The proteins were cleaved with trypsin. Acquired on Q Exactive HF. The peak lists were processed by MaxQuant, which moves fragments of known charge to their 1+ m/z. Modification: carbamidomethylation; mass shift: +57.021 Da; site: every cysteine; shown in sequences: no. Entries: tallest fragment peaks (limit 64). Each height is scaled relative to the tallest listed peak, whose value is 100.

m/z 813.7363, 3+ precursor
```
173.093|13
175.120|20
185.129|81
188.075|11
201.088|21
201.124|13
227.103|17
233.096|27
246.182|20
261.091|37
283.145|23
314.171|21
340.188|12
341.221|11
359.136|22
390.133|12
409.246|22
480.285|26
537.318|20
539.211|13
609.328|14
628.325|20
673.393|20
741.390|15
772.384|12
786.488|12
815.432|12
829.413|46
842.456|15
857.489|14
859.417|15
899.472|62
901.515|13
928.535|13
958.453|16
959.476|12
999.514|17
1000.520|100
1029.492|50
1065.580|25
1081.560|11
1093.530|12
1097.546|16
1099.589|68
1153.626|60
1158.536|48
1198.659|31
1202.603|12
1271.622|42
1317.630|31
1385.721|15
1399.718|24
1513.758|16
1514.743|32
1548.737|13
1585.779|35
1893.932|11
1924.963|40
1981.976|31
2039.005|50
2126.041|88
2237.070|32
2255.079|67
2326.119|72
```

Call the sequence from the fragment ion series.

The precursor, m/z 813.7363 with charge state 3+, has neutral mass 2438.187 Da.

y series, C-terminal end first, starting from the mass of water plus a proton (19.018):
y2 246.182: +227.164 = a gap, perhaps K + V
y3 409.246: +163.064 = Y
y4 480.285: +71.039 = A
y5 609.328: +129.043 = E
y6 772.384: +163.056 = Y
y7 829.413: +57.029 = G
y8 958.453: +129.040 = E
y9 1029.492: +71.039 = A
y10 1158.536: +129.044 = E
y11 1271.622: +113.086 = L/I
y12 1399.718: +128.096 = K
y13 1514.743: +115.025 = D
y14 1585.779: +71.036 = A
y? 1924.963: +339.184 = a gap of unknown composition
y? 1981.976: +57.013 = G
y? 2039.005: +57.029 = G
y? 2126.041: +87.036 = S
y? 2255.079: +129.038 = E
y? 2326.119: +71.040 = A
From the last y ion to the intact peptide (MH+): 113.08 = L/I

Series: b; read from: N-terminus; start: a proton (1.007):
b2 185.129: +184.122 = a gap, perhaps A + L/I
b3 314.171: +129.042 = E

The steps fix LAESGG{339.184}ADKLEAEGYEAY{227.164}, where a mass stands for residues that they leave open. Each L may be isoleucine.

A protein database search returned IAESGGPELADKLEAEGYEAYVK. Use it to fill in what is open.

Gap 339.184 -> PEL (339.179)
Gap 227.164 -> VK (227.163)
Calculated mass 2438.185 Da; observed 2438.187 Da.

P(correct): 0.99
Fragment annotation:
- 173.093: internal-AE-28
- 185.129: b2
- 201.088: internal-AE
- 227.103: internal-PE
- 246.182: y2
- 314.171: b3
- 340.188: internal-PEL
- 409.246: y3
- 480.285: y4
- 609.328: y5
- 772.384: y6
- 829.413: y7
- 958.453: y8
- 1029.492: y9
- 1158.536: y10
- 1271.622: y11
- 1399.718: y12
- 1514.743: y13
- 1585.779: y14
- 1924.963: y17
- 1981.976: y18
- 2039.005: y19
- 2126.041: y20
- 2237.070: y21-18
- 2255.079: y21
- 2326.119: y22